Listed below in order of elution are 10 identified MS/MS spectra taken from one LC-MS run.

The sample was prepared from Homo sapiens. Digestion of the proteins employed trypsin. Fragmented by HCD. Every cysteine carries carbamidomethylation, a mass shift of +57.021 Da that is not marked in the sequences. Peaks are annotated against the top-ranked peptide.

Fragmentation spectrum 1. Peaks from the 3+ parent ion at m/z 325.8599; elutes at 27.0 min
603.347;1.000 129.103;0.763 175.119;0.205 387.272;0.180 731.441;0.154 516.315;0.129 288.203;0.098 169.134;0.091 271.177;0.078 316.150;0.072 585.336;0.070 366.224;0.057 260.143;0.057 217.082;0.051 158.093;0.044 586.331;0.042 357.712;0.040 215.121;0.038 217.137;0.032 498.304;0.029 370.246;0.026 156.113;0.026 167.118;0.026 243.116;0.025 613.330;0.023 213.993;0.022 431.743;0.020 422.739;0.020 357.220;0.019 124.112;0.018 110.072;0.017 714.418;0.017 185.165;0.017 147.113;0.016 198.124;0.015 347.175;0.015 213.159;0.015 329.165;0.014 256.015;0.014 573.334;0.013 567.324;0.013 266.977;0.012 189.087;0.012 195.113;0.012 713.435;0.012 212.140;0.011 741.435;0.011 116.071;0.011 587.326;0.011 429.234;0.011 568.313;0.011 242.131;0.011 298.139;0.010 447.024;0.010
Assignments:
  158.093 y(1)-NH3+
  175.119 y(1)+
  185.165 int. VL-CO
  189.087 int. SE-CO
  213.159 int. VL
  217.082 int. SE
  217.137 a(2)+
  260.143 int. MK
  271.177 y(2)-NH3+
  288.203 y(2)+
  298.139 int. SEV-H2O
  316.150 int. SEV
  329.165 int. MKS-H2O
  347.175 int. MKS
  357.220 y(6)-H2O++
  357.712 y(6)-NH3++
  366.224 y(6)++
  370.246 y(3)-NH3+
  387.272 y(3)+
  422.739 y(7)-H2O++
  429.234 int. SEVL
  431.743 y(7)++
  498.304 y(4)-H2O+
  516.315 y(4)+
  585.336 y(5)-H2O+
  603.347 y(5)+
  713.435 y(6)-H2O+
  714.418 y(6)-NH3+
  731.441 y(6)+
Sequence: IMKSEVLR
Probability correct: 0.99
Theoretical neutral mass: 974.5583 Da
Order not shown by the fragments: none

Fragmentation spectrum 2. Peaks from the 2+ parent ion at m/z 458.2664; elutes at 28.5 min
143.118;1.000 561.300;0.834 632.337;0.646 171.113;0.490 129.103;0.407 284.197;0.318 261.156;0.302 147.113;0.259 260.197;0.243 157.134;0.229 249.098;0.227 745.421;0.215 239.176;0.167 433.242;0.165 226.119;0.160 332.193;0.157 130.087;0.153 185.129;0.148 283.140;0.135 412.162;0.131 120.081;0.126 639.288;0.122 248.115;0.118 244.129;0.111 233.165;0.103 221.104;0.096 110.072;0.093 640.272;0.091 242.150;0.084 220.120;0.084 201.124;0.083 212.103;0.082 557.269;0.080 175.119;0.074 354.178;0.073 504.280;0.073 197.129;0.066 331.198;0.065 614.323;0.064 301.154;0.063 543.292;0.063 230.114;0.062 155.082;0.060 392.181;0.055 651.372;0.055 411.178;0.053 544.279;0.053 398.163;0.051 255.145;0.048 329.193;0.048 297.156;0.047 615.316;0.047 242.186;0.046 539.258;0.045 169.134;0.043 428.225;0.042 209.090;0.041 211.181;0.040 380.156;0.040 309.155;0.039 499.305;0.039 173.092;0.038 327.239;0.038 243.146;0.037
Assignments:
  129.103 y(1)-H2O+
  130.087 y(1)-NH3+
  143.118 a(2)+
  147.113 y(1)+
  155.082 int. AT-H2O
  157.134 int. LA-CO
  171.113 b(2)+
  173.092 int. AT
  185.129 int. LA
  212.103 int. GAT-H2O
  230.114 int. GAT
  242.150 int. LAG
  243.146 y(2)-H2O+
  244.129 y(2)-NH3+
  261.156 y(2)+
  284.197 b(3)+
  332.193 y(3)+
  433.242 y(4)+
  504.280 y(5)+
  543.292 y(6)-H2O+
  561.300 y(6)+
  614.323 y(7)-H2O+
  615.316 y(7)-NH3+
  632.337 y(7)+
  745.421 y(8)+
Sequence: GILAGATANK
Probability correct: 0.99
Theoretical neutral mass: 914.5185 Da
Order not shown by the fragments: G1-I2

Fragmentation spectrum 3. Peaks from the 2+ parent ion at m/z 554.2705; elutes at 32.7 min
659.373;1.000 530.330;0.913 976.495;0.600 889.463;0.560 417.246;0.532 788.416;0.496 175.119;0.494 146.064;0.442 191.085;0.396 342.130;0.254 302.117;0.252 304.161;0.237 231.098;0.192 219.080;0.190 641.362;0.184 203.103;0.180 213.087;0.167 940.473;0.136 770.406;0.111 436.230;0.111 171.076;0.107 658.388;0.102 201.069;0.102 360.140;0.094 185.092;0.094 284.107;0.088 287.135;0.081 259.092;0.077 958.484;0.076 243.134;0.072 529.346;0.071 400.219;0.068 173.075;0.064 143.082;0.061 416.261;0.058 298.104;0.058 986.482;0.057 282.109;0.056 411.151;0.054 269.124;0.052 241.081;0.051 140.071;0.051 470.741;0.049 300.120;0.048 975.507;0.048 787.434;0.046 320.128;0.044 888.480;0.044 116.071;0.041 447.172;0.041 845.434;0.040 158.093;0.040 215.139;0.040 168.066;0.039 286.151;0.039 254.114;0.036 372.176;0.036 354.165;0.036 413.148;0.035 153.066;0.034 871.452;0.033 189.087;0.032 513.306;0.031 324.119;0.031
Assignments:
  158.093 y(1)-NH3+
  171.076 int. ST-H2O
  175.119 y(1)+
  189.087 int. ST
  191.085 a(2)+
  201.069 b(2)-H2O+
  203.103 int. TE-CO
  213.087 int. TE-H2O
  215.139 int. EI-CO
  219.080 b(2)+
  231.098 int. TE
  241.081 int. EE-H2O
  243.134 int. EI
  259.092 int. EE
  286.151 y(2)-H2O+
  287.135 y(2)-NH3+
  302.117 b(3)-H2O+
  304.161 y(2)+
  320.128 b(3)+
  342.130 int. TEE-H2O
  354.165 int. EEI-H2O
  360.140 int. TEE
  372.176 int. EEI
  400.219 y(3)-NH3+
  417.246 y(3)+
  436.230 y(7)-H2O++
  447.172 int. STEE
  513.306 y(4)-NH3+
  530.330 y(4)+
  641.362 y(5)-H2O+
  659.373 y(5)+
  770.406 y(6)-H2O+
  788.416 y(6)+
  871.452 y(7)-H2O+
  889.463 y(7)+
  958.484 y(8)-H2O+
  976.495 y(8)+
Sequence: MSTEEIIQ[Deamidated]R
Probability correct: 0.99
Theoretical neutral mass: 1106.5278 Da
Order not shown by the fragments: none

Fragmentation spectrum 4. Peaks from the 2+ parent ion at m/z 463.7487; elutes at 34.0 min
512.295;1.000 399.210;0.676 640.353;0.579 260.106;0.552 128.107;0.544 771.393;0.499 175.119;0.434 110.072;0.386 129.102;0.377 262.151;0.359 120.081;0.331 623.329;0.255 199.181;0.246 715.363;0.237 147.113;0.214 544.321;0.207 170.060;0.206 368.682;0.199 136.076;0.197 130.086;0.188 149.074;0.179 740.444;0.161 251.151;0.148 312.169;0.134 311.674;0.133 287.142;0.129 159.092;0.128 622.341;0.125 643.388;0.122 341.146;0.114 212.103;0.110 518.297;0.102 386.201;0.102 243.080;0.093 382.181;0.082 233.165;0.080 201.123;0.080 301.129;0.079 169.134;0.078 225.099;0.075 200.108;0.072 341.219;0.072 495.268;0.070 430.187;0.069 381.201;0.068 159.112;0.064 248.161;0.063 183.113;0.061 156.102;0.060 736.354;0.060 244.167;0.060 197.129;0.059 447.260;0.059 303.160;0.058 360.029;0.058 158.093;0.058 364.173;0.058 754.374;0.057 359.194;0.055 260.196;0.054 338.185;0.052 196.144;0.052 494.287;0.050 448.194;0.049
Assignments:
  110.072 H immonium
  128.107 a(1)+
  156.102 b(1)+
  158.093 y(1)-NH3+
  175.119 y(1)+
  225.099 int. HS
  251.151 int. IH
  260.106 int. MQ
  262.151 y(2)+
  287.142 b(2)+
  311.674 y(5)-H2O++
  312.169 y(5)-NH3++
  338.185 int. IHS
  381.201 y(3)-H2O+
  382.181 y(3)-NH3+
  386.201 y(6)++
  399.210 y(3)+
  494.287 y(4)-H2O+
  495.268 y(4)-NH3+
  512.295 y(4)+
  622.341 y(5)-H2O+
  623.329 y(5)-NH3+
  640.353 y(5)+
  754.374 y(6)-NH3+
  771.393 y(6)+
Sequence: [Acetyl]-IMQIHSR
Probability correct: 0.99
Theoretical neutral mass: 925.4804 Da
Order not shown by the fragments: none

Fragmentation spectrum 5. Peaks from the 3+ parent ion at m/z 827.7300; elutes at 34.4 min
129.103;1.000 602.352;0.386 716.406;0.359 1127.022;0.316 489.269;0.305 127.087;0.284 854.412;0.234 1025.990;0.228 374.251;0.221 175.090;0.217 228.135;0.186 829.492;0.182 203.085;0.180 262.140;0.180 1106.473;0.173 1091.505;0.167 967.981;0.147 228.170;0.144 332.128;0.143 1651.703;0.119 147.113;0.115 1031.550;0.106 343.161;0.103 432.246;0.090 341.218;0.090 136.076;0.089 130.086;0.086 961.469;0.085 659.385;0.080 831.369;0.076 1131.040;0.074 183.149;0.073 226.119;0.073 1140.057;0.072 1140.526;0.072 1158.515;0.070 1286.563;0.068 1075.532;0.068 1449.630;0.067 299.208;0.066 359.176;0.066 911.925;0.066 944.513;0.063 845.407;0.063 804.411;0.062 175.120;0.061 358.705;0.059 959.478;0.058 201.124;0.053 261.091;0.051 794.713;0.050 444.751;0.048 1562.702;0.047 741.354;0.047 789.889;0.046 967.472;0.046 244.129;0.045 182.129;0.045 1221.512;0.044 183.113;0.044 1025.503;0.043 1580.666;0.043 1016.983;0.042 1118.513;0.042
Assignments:
  129.103 y(1)-H2O+
  130.086 y(1)-NH3+
  136.076 Y immonium
  147.113 y(1)+
  228.135 int. IGG
  228.170 b(2)+
  244.129 y(2)-H2O+
  262.140 y(2)+
  299.208 b(3)+
  332.128 int. AME
  341.218 int. IGGL
  343.161 int. DIGG
  432.246 y(4)+
  489.269 y(5)+
  602.352 y(6)+
  789.889 y(14)++
  804.411 y(8)+
  845.407 y(15)-H2O++
  854.412 y(15)++
  911.925 y(16)++
  961.469 y(17)++
  967.472 y(9)+
  1016.983 y(18)-H2O++
  1025.990 y(18)++
  1091.505 y(19)++
  1118.513 y(20)-NH3++
  1127.022 y(20)++
Sequence: VKAMEVDERPTEQYSDIGGLDK picked at isotope +1
Probability correct: 0.90
Theoretical neutral mass: 2479.1901 Da
Order not shown by the fragments: V1-K2, R9-Q13, S15-D16, G19-L20

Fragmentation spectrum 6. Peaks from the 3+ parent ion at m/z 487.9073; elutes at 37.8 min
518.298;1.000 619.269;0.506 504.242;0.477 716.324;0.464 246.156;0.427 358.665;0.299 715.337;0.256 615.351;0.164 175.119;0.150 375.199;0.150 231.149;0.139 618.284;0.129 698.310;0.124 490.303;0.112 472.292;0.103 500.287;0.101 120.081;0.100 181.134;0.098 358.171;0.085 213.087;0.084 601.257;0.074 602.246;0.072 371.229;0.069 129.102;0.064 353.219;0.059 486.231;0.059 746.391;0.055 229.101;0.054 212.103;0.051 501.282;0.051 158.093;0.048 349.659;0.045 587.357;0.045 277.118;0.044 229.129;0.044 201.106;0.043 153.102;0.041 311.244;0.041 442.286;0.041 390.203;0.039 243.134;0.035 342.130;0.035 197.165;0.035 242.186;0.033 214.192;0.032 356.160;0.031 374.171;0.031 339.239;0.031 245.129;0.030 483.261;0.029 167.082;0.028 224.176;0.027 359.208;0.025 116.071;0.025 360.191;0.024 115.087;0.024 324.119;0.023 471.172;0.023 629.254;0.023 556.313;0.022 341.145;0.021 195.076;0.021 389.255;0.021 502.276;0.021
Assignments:
  120.081 F immonium
  158.093 y(1)-NH3+
  175.119 y(1)+
  201.106 int. PM-CO
  213.087 int. PN[Deamidated]
  214.192 a(2)+
  224.176 b(2)-H2O+
  229.101 int. PM
  229.129 y(2)-NH3+
  242.186 b(2)+
  243.134 int. IE
  245.129 int. FP
  246.156 y(2)+
  277.118 int. EF
  324.119 int. PN[Deamidated]E-H2O
  342.130 int. PN[Deamidated]E
  349.659 y(6)-H2O++
  353.219 b(3)-H2O+
  356.160 int. EFP-H2O
  358.171 y(3)-NH3+
  358.665 y(6)++
  371.229 b(3)+
  374.171 int. EFP
  375.199 y(3)+
  390.203 int. IEF
  471.172 int. PN[Deamidated]EE
  486.231 y(4)-H2O+
  490.303 a(4)+
  500.287 b(4)-H2O+
  504.242 y(4)+
  518.298 b(4)+
  587.357 a(5)+
  601.257 y(5)-H2O+
  602.246 y(5)-NH3+
  615.351 b(5)+
  619.269 y(5)+
  698.310 y(6)-H2O+
  716.324 y(6)+
  746.391 b(6)+
Sequence: KIEFPMPN[Deamidated]EEAR
Probability correct: 0.99
Theoretical neutral mass: 1460.6970 Da
Order not shown by the fragments: K1-I2

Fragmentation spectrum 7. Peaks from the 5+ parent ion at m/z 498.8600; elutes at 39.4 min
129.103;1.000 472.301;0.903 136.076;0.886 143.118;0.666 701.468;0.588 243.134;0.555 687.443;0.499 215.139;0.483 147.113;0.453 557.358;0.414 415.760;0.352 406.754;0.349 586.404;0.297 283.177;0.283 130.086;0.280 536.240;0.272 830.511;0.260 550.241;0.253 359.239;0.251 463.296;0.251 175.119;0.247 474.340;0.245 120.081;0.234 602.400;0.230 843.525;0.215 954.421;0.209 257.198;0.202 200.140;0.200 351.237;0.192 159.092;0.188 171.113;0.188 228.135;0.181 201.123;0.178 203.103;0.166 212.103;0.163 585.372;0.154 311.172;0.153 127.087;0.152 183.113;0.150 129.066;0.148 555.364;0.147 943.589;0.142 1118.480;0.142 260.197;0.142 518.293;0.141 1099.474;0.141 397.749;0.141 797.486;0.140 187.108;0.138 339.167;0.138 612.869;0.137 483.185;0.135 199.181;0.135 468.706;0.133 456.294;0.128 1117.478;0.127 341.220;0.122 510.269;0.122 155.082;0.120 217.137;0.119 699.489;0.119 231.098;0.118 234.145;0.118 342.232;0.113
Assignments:
  129.066 b(2)+
  129.103 y(1)-H2O+
  130.086 y(1)-NH3+
  136.076 Y immonium
  143.118 int. GI-CO
  147.113 y(1)+
  171.113 int. GI
  200.140 int. AK
  203.103 int. TE-CO
  212.103 b(3)-H2O+
  215.139 int. LT
  228.135 int. VQ
  231.098 int. TE
  243.134 int. EL
  257.198 y(2)-H2O+
  351.237 y(6)++
  406.754 y(7)-H2O++
  415.760 y(7)++
  456.294 int. QAKK
  463.296 y(8)-H2O++
  468.706 b(9)-H2O++
  472.301 y(8)++
  474.340 y(4)+
  483.185 int. THED
  550.241 b(10)-H2O++
  557.358 y(10)++
  585.372 y(5)-NH3+
  602.400 y(5)+
  612.869 y(11)-H2O++
  701.468 y(6)+
  830.511 y(7)+
  943.589 y(8)+
  954.421 b(9)+
  1099.474 b(10)-H2O+
  1117.478 b(10)+
  1118.480 b(10)+ isotope
Sequence: GATELTHEDYMEGILEVQAKKK
Probability correct: 0.90
Theoretical neutral mass: 2489.2472 Da
Order not shown by the fragments: G1-A2, T3-D9, M11-E12, G13-I14, A19-K21

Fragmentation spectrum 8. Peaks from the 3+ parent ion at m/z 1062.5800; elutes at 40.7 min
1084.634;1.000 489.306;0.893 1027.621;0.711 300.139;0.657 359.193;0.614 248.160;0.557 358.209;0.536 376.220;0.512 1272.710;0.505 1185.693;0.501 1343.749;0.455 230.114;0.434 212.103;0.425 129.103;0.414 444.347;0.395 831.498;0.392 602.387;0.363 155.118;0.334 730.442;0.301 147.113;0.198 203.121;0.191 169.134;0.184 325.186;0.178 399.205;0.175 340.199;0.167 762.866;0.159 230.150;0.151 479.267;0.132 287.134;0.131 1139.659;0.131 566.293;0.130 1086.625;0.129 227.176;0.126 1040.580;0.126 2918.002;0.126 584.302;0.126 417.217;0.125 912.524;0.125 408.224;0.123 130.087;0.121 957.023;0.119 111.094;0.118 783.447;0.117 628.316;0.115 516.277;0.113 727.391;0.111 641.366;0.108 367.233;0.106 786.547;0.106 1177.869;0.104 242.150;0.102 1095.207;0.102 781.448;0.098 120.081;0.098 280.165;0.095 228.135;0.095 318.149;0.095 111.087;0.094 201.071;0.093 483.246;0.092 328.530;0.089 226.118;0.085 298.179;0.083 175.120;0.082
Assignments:
  129.103 y(1)-H2O+
  130.087 y(1)-NH3+
  147.113 y(1)+
  203.121 a(2)+
  212.103 int. QT-H2O
  227.176 int. II
  228.135 int. VQ
  230.114 int. QT
  230.150 y(2)-H2O+
  242.150 int. QI
  248.160 y(2)+
  280.165 int. PVT-H2O
  287.134 int. TGQ
  298.179 int. PVT
  300.139 b(3)-H2O+
  318.149 b(3)+
  325.186 int. PVQ
  358.209 y(3)-H2O+
  359.193 y(3)-NH3+
  376.220 y(3)+
  399.205 b(4)-H2O+
  417.217 b(4)+
  489.306 y(4)+
  516.277 b(5)+
  584.302 int. PVQTSA
  602.387 y(5)+
  727.391 b(7)-H2O+
  730.442 y(6)+
  831.498 y(7)+
  957.023 b(19)++
  1027.621 y(9)+
  1084.634 y(10)+
  1185.693 y(11)+
  1272.710 y(12)+
  1343.749 y(13)+
Sequence: VMSVVQTKPVQTSAVTGQASTGPVTQIIQTK picked at isotope +1
Probability correct: 0.90
Theoretical neutral mass: 3183.7173 Da
Order not shown by the fragments: V1-S3, Q6-Q18, P23-V24

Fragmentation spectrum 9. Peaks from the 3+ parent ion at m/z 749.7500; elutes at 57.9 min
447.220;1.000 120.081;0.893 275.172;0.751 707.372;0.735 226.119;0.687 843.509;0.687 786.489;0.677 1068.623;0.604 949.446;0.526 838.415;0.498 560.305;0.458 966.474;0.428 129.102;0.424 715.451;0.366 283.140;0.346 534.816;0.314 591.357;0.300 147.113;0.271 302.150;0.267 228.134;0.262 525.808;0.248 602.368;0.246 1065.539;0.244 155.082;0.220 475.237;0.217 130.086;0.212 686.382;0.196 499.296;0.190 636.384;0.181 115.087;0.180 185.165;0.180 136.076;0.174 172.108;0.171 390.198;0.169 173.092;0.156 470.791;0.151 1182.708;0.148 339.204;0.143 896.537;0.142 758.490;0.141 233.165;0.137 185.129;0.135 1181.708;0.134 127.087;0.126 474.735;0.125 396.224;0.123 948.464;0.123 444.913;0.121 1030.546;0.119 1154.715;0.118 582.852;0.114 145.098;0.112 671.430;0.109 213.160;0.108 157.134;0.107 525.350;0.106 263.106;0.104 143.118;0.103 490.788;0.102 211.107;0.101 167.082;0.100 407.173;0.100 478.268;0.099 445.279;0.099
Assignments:
  120.081 F immonium
  129.102 y(1)-H2O+
  130.086 y(1)-NH3+
  143.118 K(ac) immonium
  145.098 a(2)+
  147.113 y(1)+
  155.082 b(2)-H2O+
  157.134 int. LA-CO
  173.092 b(2)+
  185.129 int. LA
  185.165 int. LV-CO
  213.160 int. LV
  226.119 int. PQ
  228.134 int. VQ
  275.172 y(3)+
  283.140 int. GPQ
  302.150 b(3)-H2O+
  339.204 int. PQL
  390.198 y(4)+
  396.224 int. GPQL
  407.173 int. QMF
  447.220 y(5)+
  474.735 y(9)-H2O++
  560.305 y(6)+
  707.372 y(7)+
  838.415 y(8)+
  948.464 y(9)-H2O+
  949.446 y(9)-NH3+
  966.474 y(9)+
  1065.539 y(10)+
Sequence: ATFLK[Acetyl]LAGPQLVQMFIGDGAK
Probability correct: 0.85
Theoretical neutral mass: 2246.2133 Da
Order not shown by the fragments: A1-T2, F3-L11, G19-A20

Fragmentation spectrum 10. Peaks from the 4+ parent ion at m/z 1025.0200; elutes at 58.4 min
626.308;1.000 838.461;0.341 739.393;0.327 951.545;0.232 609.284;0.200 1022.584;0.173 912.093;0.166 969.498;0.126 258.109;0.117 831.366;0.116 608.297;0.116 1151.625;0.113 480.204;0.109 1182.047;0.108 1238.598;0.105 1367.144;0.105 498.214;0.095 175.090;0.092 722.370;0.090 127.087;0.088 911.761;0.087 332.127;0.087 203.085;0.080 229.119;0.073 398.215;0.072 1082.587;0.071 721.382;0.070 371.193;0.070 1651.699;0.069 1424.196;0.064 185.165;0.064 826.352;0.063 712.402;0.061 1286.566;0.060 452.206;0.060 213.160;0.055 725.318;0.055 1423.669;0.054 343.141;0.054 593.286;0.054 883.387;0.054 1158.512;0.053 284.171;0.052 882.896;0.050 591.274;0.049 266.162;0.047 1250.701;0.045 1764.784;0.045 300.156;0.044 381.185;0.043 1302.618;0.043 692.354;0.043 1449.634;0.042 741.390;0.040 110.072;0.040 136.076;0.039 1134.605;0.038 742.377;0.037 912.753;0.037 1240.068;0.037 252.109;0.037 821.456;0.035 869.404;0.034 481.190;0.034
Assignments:
  110.072 H immonium
  136.076 Y immonium
  175.090 a(2)+
  185.165 int. LV-CO
  203.085 b(2)+
  213.160 int. LV
  229.119 int. EV
  252.109 int. NH
  258.109 int. EQ
  266.162 y(2)-H2O+
  284.171 y(2)+
  300.156 int. VEA
  332.127 b(3)+
  371.193 int. IQE
  381.185 y(3)-NH3+
  398.215 y(3)+
  480.204 int. PMNH
  609.284 y(5)-NH3+
  626.308 y(5)+
  722.370 y(6)-NH3+
  725.318 b(12)++
  739.393 y(6)+
  826.352 b(14)++
  831.366 b(7)+
  838.461 y(7)+
  882.896 b(15)++
  911.761 b(24)+++
  912.093 b(24)+++ isotope
  951.545 y(8)+
  1022.584 y(9)+
  1134.605 y(10)-NH3+
  1151.625 y(10)+
  1158.512 b(10)+
  1182.047 b(21)++
  1238.598 b(22)++
  1250.701 y(11)+
  1286.566 b(11)+
  1302.618 b(23)++
  1367.144 b(24)++
  1423.669 b(25)++
  1449.634 b(12)+
  1651.699 b(14)+
  1764.784 b(15)+
Sequence: AMEVDERPTEQYSDIGGLDKQIQELVEAIVLPMNHK picked at isotope +1
Probability correct: 0.90
Theoretical neutral mass: 4095.0293 Da
Order not shown by the fragments: A1-M2, V4-R7, P8-E10, S13-D14, G16-Q21, P32-M33, H35-K36